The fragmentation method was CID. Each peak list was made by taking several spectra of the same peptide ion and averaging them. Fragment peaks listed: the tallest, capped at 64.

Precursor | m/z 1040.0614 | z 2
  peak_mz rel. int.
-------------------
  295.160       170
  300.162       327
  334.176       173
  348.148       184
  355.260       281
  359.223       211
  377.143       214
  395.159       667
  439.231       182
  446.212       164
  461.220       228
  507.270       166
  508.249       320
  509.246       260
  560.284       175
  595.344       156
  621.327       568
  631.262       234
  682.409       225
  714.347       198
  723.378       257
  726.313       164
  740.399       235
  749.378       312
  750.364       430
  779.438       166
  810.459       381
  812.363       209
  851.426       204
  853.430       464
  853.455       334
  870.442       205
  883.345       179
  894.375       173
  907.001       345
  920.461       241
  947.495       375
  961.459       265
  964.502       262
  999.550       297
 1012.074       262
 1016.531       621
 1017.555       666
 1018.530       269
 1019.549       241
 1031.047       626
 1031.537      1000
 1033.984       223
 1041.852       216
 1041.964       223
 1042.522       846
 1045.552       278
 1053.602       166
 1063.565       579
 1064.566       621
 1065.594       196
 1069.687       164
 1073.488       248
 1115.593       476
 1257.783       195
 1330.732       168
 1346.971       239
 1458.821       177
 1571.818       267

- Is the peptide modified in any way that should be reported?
  No modifications to list.

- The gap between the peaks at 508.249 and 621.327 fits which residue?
  gap=113.078; residue=leucine or isoleucine (L/I); residue mass=113.084

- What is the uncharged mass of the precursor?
  2078.108 Da. Working: subtract the proton mass 1.00728 from the m/z, then multiply by 2.

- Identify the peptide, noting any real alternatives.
  EHQIIETLVPGLKDEVMK, 99%

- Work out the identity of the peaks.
  377.143 b3-H2O, 395.159 b3, 508.249 b4, 621.327 b5, 749.378 y6, 750.364 b6, 851.426 b7, 907.001 y16++, 947.495 b8-NH3, 964.502 b8, 1016.531 y9, 1031.047 p-H2O++, 1031.537 p-NH3++, 1045.552 b9-H2O, 1063.565 b9, 1064.566 b9 13C, 1115.593 y10, 1330.732 b12, 1458.821 b13, 1571.818 y14

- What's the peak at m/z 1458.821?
  At m/z 1458.821 the ion is b13, which denotes the first 13 residues (EHQIIETLVPGLK), charge 1+.

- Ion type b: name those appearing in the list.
  b3, b4, b5, b6, b7, b8, b9, b12 and b13.

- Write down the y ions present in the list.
  y6, y9, y10, y14 and y16.